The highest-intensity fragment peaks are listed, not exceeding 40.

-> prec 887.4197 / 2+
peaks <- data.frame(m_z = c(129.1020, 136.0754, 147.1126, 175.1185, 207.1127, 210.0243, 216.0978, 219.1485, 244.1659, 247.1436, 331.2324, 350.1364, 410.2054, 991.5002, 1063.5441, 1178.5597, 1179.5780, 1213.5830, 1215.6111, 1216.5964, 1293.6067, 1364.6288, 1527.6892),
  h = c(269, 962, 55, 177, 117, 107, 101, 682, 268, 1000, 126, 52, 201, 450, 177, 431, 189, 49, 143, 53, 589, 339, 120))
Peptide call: VFYADN[Deamidated]GSSC[Carbamidomethyl]IEVALK 0.90
PTMs: deamidation on N6 and carbamidomethylation on C10
Error: -2.4 ppm
Explained intensity: 74%
Bonds covered: 7 of 15
Protein: Adenosylmethionine-8-amino-7-oxononanoate aminotransferase (bioA, Q88D44)
Residues: 110-125
Measured neutral mass: 1772.825 Da
Fragment annotation:
147.11	y1+
331.23	y3+
1063.54	y10+
1178.56	y11+
1293.61	y12+
1364.63	y13+
1527.69	y14+
247.14	b2+
410.21	b3+
129.10	y1-H2O+
219.15	a2+
136.08	immonium Y

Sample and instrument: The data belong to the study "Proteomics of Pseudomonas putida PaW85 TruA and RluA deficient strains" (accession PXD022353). Sample from Pseudomonas putida KT2440. Experimental condition: strain: PaW85 (KT2440 isogenic); material: whole cells; genotype: truA deletion; medium: M9 glucose + casamino acids; time: mid-log phase. Digestion: trypsin. What were the spectra measured on? LTQ Orbitrap XL.